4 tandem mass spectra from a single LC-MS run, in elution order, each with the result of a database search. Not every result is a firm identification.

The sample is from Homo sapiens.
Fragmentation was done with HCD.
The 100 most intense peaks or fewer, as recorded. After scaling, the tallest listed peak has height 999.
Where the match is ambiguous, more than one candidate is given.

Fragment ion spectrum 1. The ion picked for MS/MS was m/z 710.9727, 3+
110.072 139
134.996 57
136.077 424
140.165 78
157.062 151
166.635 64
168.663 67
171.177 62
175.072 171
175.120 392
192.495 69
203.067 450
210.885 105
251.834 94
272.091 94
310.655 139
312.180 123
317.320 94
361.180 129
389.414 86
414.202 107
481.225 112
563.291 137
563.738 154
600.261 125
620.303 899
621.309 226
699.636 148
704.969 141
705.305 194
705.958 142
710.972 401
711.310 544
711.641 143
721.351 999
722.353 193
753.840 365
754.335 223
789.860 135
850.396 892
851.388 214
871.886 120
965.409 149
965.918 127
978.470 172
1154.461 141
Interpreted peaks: 175.120 = y1; 312.180 = y2; 620.303 = y6; 310.655 = y6^2; 721.351 = y7; 361.180 = y7^2; 850.396 = y8; 753.840 = y14^2; 203.067 = b2; 481.225 = y9-NH3^2; 272.091 = b3-H2O; 175.072 = a2; 704.969 = precursor-H2O^3; 710.972 = precursor^3; 110.072 = imm H; 136.077 = imm Y; 621.309 = y6 isotope; 705.305 = precursor-H2O^3 isotope; 711.310 = precursor^3 isotope; 711.641 = precursor^3 2nd isotope; 722.353 = y7 isotope; 754.335 = y14^2 isotope
What it could be: {"SDSTYAHGNGYQETGGGHHR": "90%"}
Bond coverage: 7 of 19

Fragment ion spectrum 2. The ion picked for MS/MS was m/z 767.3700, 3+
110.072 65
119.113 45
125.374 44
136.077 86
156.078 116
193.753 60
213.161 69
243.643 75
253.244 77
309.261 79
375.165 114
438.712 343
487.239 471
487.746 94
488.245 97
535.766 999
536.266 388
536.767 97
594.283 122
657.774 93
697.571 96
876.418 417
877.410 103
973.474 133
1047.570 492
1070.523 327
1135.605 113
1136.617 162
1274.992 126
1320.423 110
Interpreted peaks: 156.078 = y1; 594.283 = y5; 876.418 = y9; 438.712 = y9^2; 973.474 = y10; 487.239 = y10^2; 1070.523 = y11; 535.766 = y11^2; 110.072 = imm H; 536.266 = y11^2 isotope; 536.767 = y11^2 2nd isotope
What it could be: {"GPFPGVSTDDSAVPPPGGAPHFGH": "60%"}

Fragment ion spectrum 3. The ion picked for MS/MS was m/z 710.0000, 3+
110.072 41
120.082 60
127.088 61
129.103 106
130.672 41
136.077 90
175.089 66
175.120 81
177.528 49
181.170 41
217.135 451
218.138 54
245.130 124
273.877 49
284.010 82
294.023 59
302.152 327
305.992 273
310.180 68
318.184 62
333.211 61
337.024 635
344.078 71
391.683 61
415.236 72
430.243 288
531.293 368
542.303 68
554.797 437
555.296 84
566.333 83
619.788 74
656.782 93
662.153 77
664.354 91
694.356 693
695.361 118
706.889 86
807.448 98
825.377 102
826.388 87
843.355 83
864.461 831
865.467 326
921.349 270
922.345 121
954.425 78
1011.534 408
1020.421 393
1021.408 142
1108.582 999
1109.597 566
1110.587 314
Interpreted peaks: 175.120 = y1; 430.243 = y4; 531.293 = y5; 694.356 = y6; 807.448 = y7; 864.461 = y8; 1011.534 = y9; 1108.582 = y10; 554.797 = y10^2; 921.349 = b10; 1020.421 = b11; 245.130 = y2-NH3; 302.152 = int(PFG); 318.184 = int(FGL); 415.236 = int(PFGL); 120.082 = imm F; 136.077 = imm Y; 555.296 = y10^2 isotope; 695.361 = y6 isotope; 865.467 = y8 isotope; 922.345 = b10 isotope
What it could be: {"MGM[Oxidation]DPSTAGGVPFGLYTPASR": "50%", "M[Oxidation]GMDPSTAGGVPFGLYTPASR": "40%"}

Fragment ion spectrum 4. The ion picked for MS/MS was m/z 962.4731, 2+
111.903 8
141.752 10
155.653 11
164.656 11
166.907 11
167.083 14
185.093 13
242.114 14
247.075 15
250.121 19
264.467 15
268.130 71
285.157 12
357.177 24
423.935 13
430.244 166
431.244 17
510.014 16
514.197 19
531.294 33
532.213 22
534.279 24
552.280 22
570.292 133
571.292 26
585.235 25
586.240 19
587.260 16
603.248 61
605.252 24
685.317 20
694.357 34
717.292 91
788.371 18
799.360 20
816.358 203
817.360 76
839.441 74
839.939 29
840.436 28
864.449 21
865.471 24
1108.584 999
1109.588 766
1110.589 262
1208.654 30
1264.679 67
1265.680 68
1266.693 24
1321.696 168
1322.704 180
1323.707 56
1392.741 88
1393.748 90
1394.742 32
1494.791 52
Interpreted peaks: 430.244 = y4; 531.294 = y5; 694.357 = y6; 1108.584 = y10; 1264.679 = y12; 1321.696 = y13; 1392.741 = y14; 839.441 = y17^2; 247.075 = b2; 532.213 = b5; 603.248 = b6; 717.292 = b8; 816.358 = b9; 514.197 = b5-H2O; 585.235 = b6-H2O; 788.371 = a9; 167.083 = int(PS-H2O); 185.093 = int(PS); 285.157 = int(AGGV); 357.177 = int(PSTA); 431.244 = y4 isotope; 586.240 = b6-H2O isotope; 817.360 = b9 isotope; 839.939 = y17^2 isotope; 840.436 = y17^2 2nd isotope; 1109.588 = y10 isotope; 1110.589 = y10 2nd isotope; 1265.680 = y12 isotope; 1266.693 = y12 2nd isotope; 1322.704 = y13 isotope; 1323.707 = y13 2nd isotope; 1393.748 = y14 isotope; 1394.742 = y14 2nd isotope
What it could be: {"MDPSTAGGVPFGLYTPASR": "99%"}
Bond coverage: 9 of 18